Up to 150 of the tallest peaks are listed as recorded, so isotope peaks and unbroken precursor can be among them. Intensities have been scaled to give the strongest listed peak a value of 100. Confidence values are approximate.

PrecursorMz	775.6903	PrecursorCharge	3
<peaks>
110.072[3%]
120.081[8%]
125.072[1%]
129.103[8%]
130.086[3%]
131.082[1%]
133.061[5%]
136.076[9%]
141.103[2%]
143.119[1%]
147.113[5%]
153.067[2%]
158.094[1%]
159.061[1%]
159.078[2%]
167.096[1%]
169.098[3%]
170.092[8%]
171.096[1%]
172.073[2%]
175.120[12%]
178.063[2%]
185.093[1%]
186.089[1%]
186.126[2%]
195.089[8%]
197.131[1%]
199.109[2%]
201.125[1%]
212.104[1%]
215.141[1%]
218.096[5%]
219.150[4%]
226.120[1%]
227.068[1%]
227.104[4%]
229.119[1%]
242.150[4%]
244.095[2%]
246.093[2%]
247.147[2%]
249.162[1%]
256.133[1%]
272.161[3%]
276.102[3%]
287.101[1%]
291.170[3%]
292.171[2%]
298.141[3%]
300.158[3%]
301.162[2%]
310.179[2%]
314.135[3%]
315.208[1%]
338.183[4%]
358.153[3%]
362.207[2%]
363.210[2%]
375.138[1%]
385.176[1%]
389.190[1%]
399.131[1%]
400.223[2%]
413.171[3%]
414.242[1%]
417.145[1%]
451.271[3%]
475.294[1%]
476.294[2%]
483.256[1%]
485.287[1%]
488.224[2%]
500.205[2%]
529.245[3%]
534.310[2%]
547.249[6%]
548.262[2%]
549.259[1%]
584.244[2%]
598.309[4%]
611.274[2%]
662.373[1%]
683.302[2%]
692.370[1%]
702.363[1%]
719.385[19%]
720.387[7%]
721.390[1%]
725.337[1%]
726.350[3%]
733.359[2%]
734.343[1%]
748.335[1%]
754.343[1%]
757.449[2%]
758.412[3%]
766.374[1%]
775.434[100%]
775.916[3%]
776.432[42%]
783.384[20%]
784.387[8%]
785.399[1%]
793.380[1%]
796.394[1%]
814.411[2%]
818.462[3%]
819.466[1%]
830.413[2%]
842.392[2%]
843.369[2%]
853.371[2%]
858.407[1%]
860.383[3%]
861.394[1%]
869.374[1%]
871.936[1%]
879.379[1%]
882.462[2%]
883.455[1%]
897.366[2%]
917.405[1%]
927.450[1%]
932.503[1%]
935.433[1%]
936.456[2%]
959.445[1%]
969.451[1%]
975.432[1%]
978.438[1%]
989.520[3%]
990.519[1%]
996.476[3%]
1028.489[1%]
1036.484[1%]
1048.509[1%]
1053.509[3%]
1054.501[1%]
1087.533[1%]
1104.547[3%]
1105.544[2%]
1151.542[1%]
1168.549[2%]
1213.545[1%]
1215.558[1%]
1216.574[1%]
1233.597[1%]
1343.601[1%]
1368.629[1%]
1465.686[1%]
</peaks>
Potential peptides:
1) SAIQM(+15.99)PESPAEDGNVGQM(+15.99)LYR	0.99
PTMs: oxidation on M5 and oxidation on M18
Formula: C96H153N27O36S2
Theoretical neutral mass: 2324.0413 Da
Bond coverage: 17 of 20
Order not shown by the fragments: S1-A2, P6-S8
Explained peaks:
a2: 131.082
immonium Y: 136.076
y1-NH3: 158.094
b2: 159.078
y1: 175.120
b3: 272.161
int(DGN): 287.101
int(PAE): 298.141
int(PES): 314.135
y2: 338.183
b4: 400.223
int(PAED): 413.171
y3: 451.271
b5-CH4SO: 483.256
b5-H2O: 529.245
b5: 547.249
y4: 598.309
y6-CH4SO: 719.385
y6-CH4SO isotope: 720.387
y6-CH4SO 2nd isotope: 721.390
y5: 726.350
y6: 783.384
y6 isotope: 784.387
b8-NH3: 843.369
b8: 860.383
b8 isotope: 861.394
y7: 882.462
y8-CH4SO: 932.503
y9-CH4SO: 989.520
y9-CH4SO isotope: 990.519
y8: 996.476
b10: 1028.489
y9-NH3: 1036.484
y9: 1053.509
y10-CH4SO: 1104.547
y10-CH4SO isotope: 1105.544
y10: 1168.549
y11-CH4SO: 1233.597
y12: 1368.629
y13: 1465.686

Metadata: Cleavage enzyme: trypsin. Fragment ions were generated by HCD.